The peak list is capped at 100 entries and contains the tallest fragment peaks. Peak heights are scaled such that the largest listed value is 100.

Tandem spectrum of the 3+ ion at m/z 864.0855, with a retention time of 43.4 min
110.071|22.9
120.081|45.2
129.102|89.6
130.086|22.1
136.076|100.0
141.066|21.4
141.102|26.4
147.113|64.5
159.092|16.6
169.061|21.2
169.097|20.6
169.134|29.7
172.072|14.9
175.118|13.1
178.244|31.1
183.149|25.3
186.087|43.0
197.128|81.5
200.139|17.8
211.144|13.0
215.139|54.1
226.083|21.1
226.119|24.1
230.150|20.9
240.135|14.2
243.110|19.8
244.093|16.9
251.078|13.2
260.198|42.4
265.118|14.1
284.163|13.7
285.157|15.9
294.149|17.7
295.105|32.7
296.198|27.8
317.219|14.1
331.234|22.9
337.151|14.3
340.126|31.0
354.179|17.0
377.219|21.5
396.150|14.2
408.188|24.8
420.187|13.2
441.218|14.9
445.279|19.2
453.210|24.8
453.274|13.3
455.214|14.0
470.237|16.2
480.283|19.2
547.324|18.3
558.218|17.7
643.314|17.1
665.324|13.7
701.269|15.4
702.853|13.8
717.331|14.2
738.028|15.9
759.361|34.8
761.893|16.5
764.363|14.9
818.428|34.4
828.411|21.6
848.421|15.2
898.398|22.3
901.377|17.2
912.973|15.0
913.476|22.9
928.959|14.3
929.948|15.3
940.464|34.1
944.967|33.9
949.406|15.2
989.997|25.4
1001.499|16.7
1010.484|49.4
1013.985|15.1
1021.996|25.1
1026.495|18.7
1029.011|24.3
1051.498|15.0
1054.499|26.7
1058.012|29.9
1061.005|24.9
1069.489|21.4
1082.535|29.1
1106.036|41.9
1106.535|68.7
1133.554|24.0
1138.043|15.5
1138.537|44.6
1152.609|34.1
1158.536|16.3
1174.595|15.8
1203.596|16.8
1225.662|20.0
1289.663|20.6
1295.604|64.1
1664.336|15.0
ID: ANGNLTMGENLADHGGLM(+15.99)VSFNALK
Match confidence: 0.99
PTMs: oxidation on M18; Chemical formula: C109H176N32O37S2; Monoisotopic mass: 2589.2316 Da; Error: +1.2 ppm; Matched intensity: 31%; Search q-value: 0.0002; Observed mass: 2589.235 Da
Fragment annotation: 147.113 -> y1, 260.198 -> y2, 331.234 -> y3, 445.279 -> y4, 1152.609 -> y11, 1289.663 -> y12, 702.853 -> y13++, 944.967 -> y18++, 1010.484 -> y19++, 1061.005 -> y20++, 186.087 -> b2, 243.110 -> b3, 470.237 -> b5, 129.102 -> y1-H2O, 130.086 -> y1-NH3, 912.973 -> y18-CH4SO++, 1029.011 -> y20-CH4SO++, 169.061 -> b2-NH3, 226.083 -> b3-NH3, 340.126 -> b4-NH3, 453.210 -> b5-NH3, 898.398 -> b18-NH3++, 285.157 -> internal-GNL, 420.187 -> internal-SFNA, 110.071 -> H immonium, 120.081 -> F immonium, 913.476 -> y18-CH4SO++ isotope

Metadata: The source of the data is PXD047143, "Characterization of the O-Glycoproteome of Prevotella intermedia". Derived from Prevotella intermedia ATCC 25611 = DSM 20706. The sample: strain: ATCC 25611. Proteolysis was carried out with trypsin. Measurements were performed with Orbitrap Fusion Lumos as the instrument.